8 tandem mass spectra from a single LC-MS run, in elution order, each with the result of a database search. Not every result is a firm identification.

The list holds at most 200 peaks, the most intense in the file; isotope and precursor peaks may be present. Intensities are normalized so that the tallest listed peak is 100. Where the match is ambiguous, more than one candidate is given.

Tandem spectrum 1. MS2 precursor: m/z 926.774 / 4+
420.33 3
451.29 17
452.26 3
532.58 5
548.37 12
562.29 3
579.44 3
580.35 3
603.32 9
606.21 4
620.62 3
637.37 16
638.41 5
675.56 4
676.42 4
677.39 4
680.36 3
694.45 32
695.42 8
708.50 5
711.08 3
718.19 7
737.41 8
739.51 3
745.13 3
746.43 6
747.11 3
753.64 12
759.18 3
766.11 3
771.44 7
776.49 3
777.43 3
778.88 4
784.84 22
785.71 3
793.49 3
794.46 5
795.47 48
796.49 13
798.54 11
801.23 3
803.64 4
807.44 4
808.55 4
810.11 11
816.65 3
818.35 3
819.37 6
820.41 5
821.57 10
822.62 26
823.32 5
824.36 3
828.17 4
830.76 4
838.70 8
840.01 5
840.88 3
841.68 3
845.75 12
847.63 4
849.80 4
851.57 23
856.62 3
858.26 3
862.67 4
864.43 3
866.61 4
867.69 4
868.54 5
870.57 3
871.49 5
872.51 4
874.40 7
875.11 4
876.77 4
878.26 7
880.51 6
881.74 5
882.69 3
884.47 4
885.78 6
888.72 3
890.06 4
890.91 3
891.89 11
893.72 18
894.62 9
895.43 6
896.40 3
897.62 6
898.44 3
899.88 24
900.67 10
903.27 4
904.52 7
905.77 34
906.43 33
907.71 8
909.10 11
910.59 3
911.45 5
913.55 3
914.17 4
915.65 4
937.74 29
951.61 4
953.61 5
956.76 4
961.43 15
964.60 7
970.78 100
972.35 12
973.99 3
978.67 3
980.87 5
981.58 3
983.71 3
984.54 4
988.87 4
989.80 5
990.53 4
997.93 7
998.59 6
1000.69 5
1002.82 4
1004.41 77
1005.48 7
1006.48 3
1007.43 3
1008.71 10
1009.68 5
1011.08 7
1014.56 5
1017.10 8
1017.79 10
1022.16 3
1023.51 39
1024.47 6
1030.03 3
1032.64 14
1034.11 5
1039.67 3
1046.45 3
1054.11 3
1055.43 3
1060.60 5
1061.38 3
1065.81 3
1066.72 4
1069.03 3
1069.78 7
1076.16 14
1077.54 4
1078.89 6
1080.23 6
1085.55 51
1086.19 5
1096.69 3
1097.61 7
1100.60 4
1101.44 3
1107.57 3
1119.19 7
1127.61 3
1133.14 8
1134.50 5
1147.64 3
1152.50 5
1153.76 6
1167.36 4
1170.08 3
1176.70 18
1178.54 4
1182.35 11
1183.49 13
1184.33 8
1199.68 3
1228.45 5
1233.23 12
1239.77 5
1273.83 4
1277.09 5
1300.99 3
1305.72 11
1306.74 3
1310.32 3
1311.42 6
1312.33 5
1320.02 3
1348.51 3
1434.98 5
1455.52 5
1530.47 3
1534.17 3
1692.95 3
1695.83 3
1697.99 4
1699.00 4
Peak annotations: 970.78 = b20+++, 1004.41 = b21+++, 1085.55 = b23+++, 795.47 = y4, 1023.51 = b22+++, 905.77 = y15++, 694.45 = y3, 937.74 = b19+++, 822.62 = b14+++, 899.88 = b17+++, 851.57 = b15+++, 784.84 = b13+++, 1176.70 = b13++, 451.29 = y1, 637.37 = y2, 796.49 = y4 iso1, 1233.23 = b14++, 798.54 = b6++, 1008.71 = y7, 821.57 = b2-NH3, 737.41 = b1, 695.42 = y3 iso1, 1009.68 = y7 iso1, 638.41 = y2 iso1, 951.61 = y6, 452.26 = y1 iso1
What it could be: {"(tmtpro)-K(tmtpro)TPVK(tmtpro)EPN(deam)SENVDISSGGGVTGWK(tmtpro)": "65%", "(tmtpro)-K(tmtpro)TPVK(tmtpro)EPNSEN(deam)VDISSGGGVTGWK(tmtpro)": "25%"}
Localization is not certain.
Precursor neutral mass: 3703.067 Da

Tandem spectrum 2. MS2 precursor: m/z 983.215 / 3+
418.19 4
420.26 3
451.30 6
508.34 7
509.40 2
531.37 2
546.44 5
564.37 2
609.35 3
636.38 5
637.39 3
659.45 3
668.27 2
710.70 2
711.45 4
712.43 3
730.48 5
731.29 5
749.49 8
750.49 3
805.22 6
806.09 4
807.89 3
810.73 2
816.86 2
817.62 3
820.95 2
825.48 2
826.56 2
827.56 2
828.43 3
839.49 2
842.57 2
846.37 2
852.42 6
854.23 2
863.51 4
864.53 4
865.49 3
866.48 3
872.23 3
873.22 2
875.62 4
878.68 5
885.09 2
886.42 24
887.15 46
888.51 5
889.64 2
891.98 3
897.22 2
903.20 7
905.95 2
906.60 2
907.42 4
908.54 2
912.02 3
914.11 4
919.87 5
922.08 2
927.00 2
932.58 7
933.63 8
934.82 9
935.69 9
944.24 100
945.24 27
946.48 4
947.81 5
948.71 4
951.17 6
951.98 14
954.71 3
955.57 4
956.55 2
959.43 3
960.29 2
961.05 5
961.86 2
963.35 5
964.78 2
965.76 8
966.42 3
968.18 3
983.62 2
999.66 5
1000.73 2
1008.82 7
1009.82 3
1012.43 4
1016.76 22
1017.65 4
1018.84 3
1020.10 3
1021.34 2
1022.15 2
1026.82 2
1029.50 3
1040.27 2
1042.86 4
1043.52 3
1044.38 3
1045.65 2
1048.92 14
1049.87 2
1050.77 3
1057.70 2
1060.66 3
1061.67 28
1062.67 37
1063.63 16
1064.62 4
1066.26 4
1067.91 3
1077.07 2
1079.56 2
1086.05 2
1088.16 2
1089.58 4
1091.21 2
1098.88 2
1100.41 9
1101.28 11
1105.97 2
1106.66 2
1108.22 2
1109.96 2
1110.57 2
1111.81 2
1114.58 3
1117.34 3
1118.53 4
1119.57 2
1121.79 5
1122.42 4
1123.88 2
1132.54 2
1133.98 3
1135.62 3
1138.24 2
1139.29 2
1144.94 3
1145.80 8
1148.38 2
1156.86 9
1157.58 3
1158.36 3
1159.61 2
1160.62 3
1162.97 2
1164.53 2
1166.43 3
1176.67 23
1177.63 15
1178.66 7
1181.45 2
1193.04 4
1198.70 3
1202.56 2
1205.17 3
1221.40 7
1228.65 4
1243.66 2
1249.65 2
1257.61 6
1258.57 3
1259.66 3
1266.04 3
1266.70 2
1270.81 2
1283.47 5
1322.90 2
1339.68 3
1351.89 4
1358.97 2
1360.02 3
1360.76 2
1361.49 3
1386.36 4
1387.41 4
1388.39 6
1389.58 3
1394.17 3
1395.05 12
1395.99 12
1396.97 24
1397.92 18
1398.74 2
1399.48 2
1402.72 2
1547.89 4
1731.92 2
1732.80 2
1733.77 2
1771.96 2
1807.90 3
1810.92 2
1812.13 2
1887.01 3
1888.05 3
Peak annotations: 944.24 = y11++, 887.15 = y10++, 1062.67 = y7, 1061.67 = b7, 886.42 = b10++, 1063.63 = y7 iso1, 1156.86 = b15++, 1100.41 = b14++, 965.76 = y6, 749.49 = y4, 508.34 = y2, 932.58 = b6, 451.30 = y1, 546.44 = b2, 730.48 = b4, 636.38 = y3, 864.53 = y5, 659.45 = b3, 750.49 = y4 iso1, 1887.01 = y11, 1888.05 = y11 iso1, 817.62 = b5, 509.40 = y2 iso1
What it could be: {"(tmtpro)-LQIASDENYK(tmtpro)DPTN(deam)LQGK(tmtpro)": "80%"}
Precursor neutral mass: 2946.623 Da

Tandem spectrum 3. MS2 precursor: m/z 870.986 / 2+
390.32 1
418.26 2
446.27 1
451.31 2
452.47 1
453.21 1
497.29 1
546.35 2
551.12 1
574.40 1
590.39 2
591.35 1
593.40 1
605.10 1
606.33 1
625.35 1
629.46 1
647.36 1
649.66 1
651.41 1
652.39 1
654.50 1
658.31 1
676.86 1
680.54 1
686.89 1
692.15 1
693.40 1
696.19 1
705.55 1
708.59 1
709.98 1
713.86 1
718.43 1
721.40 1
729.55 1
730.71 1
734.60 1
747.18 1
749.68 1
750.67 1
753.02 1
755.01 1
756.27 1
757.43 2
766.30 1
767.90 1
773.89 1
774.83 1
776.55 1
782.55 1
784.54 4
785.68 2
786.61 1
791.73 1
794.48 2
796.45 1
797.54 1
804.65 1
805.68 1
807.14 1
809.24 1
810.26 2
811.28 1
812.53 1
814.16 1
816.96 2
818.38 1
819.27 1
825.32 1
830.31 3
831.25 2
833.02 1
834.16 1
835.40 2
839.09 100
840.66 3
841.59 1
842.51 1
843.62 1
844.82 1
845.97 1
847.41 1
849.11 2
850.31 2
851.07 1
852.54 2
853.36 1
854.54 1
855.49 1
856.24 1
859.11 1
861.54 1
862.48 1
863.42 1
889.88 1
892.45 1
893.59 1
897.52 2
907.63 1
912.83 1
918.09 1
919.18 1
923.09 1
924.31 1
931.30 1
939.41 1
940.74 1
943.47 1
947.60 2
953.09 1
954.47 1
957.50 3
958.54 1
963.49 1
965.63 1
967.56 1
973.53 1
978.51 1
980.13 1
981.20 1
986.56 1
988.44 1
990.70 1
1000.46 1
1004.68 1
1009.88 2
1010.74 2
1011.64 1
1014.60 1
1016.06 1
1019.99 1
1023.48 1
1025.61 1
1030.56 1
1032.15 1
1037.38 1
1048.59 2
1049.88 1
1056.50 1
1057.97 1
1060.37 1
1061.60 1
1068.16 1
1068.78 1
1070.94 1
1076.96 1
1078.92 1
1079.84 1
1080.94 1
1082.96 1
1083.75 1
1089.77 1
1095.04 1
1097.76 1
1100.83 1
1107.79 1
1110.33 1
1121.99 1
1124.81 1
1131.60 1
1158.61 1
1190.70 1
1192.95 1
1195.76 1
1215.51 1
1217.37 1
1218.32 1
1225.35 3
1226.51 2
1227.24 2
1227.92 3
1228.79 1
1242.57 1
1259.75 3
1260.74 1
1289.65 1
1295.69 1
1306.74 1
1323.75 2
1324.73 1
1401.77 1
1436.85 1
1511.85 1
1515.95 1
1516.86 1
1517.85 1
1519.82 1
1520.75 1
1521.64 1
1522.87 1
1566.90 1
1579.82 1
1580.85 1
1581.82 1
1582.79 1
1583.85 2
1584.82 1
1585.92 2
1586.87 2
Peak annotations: 784.54 = y7, 957.50 = b5, 1323.75 = y11, 794.48 = b4, 418.26 = b1, 785.68 = y7 iso1, 1324.73 = y11 iso1, 958.54 = b5 iso1
What it could be: {"(tmtpro)-IQM(ox)TYPLQGLTR": "75%"}
Precursor neutral mass: 1739.957 Da

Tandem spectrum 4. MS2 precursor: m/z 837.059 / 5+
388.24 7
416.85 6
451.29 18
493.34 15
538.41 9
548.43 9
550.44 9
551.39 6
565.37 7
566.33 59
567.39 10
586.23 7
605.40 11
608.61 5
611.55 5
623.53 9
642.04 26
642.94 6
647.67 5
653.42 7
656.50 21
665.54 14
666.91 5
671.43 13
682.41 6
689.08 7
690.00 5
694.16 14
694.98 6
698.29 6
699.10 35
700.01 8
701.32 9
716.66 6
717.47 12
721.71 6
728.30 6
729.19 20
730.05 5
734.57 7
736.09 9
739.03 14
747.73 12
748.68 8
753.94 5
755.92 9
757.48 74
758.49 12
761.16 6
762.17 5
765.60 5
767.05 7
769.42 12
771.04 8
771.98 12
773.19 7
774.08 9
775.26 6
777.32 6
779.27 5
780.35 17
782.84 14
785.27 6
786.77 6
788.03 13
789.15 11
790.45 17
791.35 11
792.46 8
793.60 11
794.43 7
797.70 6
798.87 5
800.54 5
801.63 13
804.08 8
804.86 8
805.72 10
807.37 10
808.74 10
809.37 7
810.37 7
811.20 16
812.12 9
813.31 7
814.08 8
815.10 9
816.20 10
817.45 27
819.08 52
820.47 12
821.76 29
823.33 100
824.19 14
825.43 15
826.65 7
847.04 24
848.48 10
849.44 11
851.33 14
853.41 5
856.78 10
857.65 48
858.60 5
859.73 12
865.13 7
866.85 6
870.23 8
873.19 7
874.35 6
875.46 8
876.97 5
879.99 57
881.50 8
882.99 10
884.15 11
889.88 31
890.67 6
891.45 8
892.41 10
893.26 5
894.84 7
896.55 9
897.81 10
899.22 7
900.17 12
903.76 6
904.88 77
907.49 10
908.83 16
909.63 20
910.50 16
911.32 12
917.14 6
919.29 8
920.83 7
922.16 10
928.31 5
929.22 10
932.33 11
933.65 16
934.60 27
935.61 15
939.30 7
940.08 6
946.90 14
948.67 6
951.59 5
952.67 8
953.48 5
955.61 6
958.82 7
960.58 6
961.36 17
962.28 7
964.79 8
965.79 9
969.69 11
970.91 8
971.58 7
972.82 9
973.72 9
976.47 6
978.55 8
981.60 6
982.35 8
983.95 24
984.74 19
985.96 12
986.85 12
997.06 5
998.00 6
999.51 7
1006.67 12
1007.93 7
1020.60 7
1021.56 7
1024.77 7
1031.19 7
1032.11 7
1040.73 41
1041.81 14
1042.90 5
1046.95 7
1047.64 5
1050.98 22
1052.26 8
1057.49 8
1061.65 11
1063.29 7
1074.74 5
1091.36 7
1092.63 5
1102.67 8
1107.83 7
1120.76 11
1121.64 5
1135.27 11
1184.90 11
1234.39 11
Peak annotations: 757.48 = y8++, 566.33 = y2, 857.65 = y10++, 1040.73 = b14++, 699.10 = b7++, 642.04 = b6++, 1050.98 = y13++, 909.63 = y5, 451.29 = y1, 780.35 = y4, 665.54 = y3, 1184.90 = b16++, 1120.76 = b15++, 1234.39 = b17++, 567.39 = y2 iso1, 870.23 = b11++
What it could be: {"(tmtpro)-K(tmtpro)TFPTVNPSTGEVIC(cam)QVAEGDK(tmtpro)EDVDK(tmtpro) with an M+1 precursor": "99%"}
Modifications: a TMTpro tag on the N-terminus, a TMTpro tag on K1, carbamidomethylation on C15, a TMTpro tag on K22 and a TMTpro tag on K27 | Elemental formula: C158[13C]28H303N37[15N]8O59S | Calculated monoisotopic mass: 4179.2516 Da | Precursor neutral mass: 4180.259 Da (M+1 peak)

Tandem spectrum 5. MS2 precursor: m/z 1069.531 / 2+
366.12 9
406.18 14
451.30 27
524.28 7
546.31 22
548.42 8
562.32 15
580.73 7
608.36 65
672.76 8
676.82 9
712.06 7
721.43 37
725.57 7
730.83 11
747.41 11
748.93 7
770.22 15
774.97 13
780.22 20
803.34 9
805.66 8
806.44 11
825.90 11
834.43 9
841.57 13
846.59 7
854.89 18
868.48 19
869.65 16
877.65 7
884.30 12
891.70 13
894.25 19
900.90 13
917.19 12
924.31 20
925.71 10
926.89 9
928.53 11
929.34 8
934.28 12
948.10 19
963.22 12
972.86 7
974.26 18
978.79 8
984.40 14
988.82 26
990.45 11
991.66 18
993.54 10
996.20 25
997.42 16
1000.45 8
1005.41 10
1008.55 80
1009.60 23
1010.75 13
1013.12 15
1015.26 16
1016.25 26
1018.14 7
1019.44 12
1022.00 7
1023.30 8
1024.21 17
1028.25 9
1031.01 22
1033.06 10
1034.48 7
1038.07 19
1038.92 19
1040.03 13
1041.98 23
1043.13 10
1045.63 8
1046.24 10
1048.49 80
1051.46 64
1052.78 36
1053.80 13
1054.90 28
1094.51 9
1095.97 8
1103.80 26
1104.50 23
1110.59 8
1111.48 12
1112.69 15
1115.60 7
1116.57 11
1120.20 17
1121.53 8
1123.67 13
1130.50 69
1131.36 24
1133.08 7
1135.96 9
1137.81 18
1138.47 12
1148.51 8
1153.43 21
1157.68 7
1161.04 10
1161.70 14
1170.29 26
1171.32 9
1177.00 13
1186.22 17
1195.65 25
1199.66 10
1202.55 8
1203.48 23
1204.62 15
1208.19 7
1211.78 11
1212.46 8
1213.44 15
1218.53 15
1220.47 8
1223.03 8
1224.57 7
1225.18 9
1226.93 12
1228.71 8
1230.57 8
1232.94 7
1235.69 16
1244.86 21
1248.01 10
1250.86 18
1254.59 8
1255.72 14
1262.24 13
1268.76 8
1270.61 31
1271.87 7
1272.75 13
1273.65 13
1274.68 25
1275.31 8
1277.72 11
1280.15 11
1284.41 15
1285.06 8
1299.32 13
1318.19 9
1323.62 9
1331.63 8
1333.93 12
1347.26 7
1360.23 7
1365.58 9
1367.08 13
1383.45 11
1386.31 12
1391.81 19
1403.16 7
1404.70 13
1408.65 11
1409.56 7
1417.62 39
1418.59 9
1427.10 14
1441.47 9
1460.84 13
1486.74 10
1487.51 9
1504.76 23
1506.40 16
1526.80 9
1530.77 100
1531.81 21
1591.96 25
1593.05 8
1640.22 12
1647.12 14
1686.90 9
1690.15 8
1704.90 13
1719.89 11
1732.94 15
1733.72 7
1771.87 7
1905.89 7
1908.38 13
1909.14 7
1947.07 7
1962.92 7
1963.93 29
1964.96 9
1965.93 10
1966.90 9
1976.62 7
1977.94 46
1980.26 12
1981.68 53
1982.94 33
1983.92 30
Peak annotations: 1530.77 = y12, 1008.55 = y8, 1130.50 = b7, 608.36 = b3, 1417.62 = y11, 721.43 = b4, 1270.61 = y10, 1963.93 = b14, 1131.36 = b7 iso1, 1504.76 = b10, 1009.60 = y8 iso1, 1531.81 = y12 iso1, 868.48 = b5, 562.32 = y9++, 1732.94 = y14, 406.18 = b1, 1123.67 = y9, 747.41 = y6, 1486.74 = b10-H2O, 1964.96 = b14 iso1, 1418.59 = y11 iso1, 1947.07 = b14-NH3
What it could be: {"(tmtpro)-TSDIFFDNFIIC(cam)ADR": "99%"}
Modifications: a TMTpro tag on the N-terminus and carbamidomethylation on C12 | Elemental formula: C90[13C]7H145N21[15N]2O29S | Calculated monoisotopic mass: 2137.0475 Da | Precursor neutral mass: 2137.047 Da

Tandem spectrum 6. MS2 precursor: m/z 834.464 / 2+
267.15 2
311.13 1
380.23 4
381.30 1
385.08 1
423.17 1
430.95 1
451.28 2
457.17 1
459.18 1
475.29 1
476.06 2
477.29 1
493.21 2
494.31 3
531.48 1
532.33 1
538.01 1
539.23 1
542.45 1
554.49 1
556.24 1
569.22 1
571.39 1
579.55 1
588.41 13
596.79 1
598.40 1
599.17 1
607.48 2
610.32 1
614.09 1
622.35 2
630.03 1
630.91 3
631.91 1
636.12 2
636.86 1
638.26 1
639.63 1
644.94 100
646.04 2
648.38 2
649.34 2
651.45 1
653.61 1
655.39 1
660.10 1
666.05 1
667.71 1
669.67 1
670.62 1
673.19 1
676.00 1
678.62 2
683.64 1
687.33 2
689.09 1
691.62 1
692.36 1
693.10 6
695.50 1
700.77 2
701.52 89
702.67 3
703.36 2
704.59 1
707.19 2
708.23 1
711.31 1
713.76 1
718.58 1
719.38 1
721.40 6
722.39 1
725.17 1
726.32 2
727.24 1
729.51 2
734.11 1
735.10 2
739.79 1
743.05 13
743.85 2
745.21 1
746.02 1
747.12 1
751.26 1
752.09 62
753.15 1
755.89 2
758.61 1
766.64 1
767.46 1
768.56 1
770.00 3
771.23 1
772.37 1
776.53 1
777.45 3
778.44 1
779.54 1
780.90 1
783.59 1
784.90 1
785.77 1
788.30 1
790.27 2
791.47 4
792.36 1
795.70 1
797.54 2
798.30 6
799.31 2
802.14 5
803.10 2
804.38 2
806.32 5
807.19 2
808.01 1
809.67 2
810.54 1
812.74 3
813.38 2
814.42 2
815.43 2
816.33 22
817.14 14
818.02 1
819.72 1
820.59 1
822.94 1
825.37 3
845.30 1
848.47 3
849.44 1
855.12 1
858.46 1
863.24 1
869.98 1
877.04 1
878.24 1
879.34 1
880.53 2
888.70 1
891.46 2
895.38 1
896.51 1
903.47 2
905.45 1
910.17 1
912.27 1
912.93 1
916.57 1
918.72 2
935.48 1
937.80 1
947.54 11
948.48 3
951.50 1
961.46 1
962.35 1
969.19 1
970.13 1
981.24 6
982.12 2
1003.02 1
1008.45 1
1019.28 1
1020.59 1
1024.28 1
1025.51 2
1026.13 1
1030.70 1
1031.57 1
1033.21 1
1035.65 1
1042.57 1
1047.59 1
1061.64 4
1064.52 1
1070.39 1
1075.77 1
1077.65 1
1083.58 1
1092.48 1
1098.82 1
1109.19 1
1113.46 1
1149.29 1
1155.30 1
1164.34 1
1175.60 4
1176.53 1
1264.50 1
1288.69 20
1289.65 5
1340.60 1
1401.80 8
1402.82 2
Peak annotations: 1288.69 = b9, 947.54 = b6, 1401.80 = b10, 721.40 = y6, 1289.65 = b9 iso1, 1061.64 = b7, 380.23 = y3, 1175.60 = b8, 948.48 = b6 iso1, 848.47 = b5, 777.45 = b4, 891.46 = y8, 703.36 = y6-H2O, 1402.82 = b10 iso1, 722.39 = y6 iso1, 849.44 = b5 iso1, 778.44 = b4 iso1, 1176.53 = b8 iso1, 381.30 = y3 iso1
What it could be: {"(tmtpro)-TLEEAVNNIITF": "90%"}
Modifications: a TMTpro tag on the N-terminus | Elemental formula: C69[13C]7H123N15[15N]2O24 | Calculated monoisotopic mass: 1666.9102 Da | Precursor neutral mass: 1666.913 Da

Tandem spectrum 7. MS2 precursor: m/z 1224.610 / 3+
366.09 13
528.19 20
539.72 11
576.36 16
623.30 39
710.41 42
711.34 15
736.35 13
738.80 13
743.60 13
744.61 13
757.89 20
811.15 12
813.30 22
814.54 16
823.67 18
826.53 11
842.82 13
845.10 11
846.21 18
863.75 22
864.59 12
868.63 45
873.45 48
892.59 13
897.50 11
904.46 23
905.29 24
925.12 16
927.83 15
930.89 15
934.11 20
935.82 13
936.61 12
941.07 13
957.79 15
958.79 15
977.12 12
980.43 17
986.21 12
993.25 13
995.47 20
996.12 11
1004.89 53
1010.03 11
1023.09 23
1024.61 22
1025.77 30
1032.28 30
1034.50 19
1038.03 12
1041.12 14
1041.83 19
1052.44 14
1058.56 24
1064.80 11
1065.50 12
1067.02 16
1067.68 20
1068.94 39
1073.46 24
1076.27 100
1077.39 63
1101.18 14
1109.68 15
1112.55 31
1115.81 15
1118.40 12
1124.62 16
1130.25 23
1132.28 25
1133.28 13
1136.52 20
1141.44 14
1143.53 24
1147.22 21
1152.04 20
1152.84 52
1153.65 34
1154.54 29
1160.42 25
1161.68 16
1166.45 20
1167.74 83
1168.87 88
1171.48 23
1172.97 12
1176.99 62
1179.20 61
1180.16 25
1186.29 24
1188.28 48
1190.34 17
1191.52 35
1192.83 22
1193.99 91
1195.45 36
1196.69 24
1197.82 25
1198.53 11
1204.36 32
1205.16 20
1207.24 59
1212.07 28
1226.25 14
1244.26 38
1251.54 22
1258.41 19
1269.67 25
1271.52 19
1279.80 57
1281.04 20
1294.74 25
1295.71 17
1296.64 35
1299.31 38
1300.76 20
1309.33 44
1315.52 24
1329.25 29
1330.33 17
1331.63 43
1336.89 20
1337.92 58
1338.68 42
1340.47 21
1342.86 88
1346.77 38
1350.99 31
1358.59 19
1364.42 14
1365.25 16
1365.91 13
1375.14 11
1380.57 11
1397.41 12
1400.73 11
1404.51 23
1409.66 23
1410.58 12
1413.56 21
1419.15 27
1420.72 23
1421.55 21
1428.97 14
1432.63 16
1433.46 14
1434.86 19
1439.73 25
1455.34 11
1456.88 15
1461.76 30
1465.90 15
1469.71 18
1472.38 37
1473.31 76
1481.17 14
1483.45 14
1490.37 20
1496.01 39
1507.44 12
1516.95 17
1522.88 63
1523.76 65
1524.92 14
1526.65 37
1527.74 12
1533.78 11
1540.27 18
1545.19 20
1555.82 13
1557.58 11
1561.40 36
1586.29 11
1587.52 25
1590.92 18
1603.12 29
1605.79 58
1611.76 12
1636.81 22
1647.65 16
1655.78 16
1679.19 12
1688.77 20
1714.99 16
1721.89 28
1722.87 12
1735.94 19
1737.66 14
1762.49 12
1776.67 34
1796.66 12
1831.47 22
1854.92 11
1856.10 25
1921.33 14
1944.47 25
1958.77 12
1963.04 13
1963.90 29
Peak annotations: 1167.74 = y8, 1523.76 = b10 iso1, 1522.88 = b10, 1337.92 = y10, 623.30 = y3, 1244.26 = b20-H2O++, 1132.28 = y19++, 1294.74 = b8, 1409.66 = b9, 1636.81 = b11, 1735.94 = b12, 1295.71 = b8 iso1, 743.60 = b4, 1410.58 = b9 iso1
What it could be: {"(tmtpro)-GYAFC(cam)EYVDINVTDQAIAGLN(deam)GMQLGDK(tmtpro)": "75%", "(tmtpro)-GYAFC(cam)EYVDINVTDQAIAGLNGMQ(deam)LGDK(tmtpro)": "5%"}
Precursor neutral mass: 3670.808 Da

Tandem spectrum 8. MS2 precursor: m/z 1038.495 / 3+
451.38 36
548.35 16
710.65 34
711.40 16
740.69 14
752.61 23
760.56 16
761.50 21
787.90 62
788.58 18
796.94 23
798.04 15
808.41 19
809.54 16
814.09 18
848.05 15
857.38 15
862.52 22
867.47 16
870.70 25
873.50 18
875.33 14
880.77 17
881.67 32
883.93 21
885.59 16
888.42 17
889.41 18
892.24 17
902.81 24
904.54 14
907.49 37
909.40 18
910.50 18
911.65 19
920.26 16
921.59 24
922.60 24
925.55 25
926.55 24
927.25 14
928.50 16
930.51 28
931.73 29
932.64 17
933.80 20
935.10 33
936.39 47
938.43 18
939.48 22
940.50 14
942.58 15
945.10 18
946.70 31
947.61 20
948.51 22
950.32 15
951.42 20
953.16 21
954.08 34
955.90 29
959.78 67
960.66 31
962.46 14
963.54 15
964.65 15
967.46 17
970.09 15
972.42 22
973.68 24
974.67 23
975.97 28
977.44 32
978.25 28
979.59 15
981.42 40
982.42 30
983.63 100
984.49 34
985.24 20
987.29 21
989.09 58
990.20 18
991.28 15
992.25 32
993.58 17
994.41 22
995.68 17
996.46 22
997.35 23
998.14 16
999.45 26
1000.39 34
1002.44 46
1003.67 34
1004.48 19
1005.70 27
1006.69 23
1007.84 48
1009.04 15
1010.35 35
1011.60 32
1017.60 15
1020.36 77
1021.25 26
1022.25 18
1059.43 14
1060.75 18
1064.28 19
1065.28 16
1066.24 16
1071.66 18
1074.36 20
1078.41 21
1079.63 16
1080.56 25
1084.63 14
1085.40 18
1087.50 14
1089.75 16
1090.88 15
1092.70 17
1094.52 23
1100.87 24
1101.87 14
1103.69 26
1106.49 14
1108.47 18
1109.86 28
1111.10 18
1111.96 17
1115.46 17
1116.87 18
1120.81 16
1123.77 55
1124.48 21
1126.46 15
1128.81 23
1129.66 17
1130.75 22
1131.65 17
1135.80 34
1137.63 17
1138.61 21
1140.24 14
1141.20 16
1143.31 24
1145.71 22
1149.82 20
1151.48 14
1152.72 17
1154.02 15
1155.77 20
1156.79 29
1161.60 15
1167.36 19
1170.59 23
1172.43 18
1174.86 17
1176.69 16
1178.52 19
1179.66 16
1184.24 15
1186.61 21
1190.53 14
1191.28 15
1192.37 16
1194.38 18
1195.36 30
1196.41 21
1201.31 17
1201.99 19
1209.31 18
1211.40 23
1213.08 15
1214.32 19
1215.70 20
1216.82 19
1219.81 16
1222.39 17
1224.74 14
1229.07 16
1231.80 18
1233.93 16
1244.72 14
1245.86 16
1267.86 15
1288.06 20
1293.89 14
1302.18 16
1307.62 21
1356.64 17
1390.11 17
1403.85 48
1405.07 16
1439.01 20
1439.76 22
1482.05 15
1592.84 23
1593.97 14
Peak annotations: 983.63 = b15-H2O++, 1123.77 = b17++, 1403.85 = b22++, 935.10 = b14++, 992.25 = b15++, 870.70 = b13++, 921.59 = b6, 1592.84 = b12 or y14, 1307.62 = b9, 808.41 = b5, 967.46 = y9
What it could be: {"(tmtpro)-VGTDMLEEQITAFEDYVQSMDVAAF": "60%"}
Precursor neutral mass: 3112.463 Da

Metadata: The specimen is from Homo sapiens. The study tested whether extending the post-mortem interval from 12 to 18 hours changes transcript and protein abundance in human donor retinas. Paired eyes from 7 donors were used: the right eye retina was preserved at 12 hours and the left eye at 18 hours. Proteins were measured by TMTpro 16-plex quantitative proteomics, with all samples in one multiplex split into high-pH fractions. The digestion used trypsin. Acquisition: CID on Orbitrap Eclipse. Expect fragment mass errors of up to 0.5 m/z.